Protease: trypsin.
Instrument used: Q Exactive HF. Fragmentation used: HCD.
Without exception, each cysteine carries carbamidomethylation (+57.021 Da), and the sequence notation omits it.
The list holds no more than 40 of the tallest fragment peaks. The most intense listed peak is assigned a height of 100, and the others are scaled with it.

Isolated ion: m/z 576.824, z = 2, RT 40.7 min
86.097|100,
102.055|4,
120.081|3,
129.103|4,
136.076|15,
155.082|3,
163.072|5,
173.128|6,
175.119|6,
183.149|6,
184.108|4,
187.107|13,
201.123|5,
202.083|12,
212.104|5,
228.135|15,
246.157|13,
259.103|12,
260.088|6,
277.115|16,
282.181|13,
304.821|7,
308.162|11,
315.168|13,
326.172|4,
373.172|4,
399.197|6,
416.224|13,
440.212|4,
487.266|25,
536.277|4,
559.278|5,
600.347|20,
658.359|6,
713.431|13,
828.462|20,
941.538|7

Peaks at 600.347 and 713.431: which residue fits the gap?
It works out to 113.084, which fits leucine or isoleucine (L/I) (residue mass 113.084).

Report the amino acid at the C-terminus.
R, that is, arginine.

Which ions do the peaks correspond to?
- immonium L/I, 86.097
- int. PG, 155.082
- y1, 175.119
- a2, 184.108
- b2, 212.104
- int. IAP, 282.181
- b3-NH3, 308.162
- int. PLD, 326.172
- y4-NH3, 399.197
- y4, 416.224
- b4, 440.212
- y5, 487.266
- b5-NH3, 536.277
- y6, 600.347
- y7, 713.431
- y8, 828.462
- y9, 941.538

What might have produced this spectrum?
* NPLDLIAPGSR (confidence 99%)

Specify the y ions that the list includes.
y1, y4, y5, y6, y7, y8 and y9.

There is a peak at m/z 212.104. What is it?
m/z 212.104, ion b2, the first 2 residues (NP), charge 1+.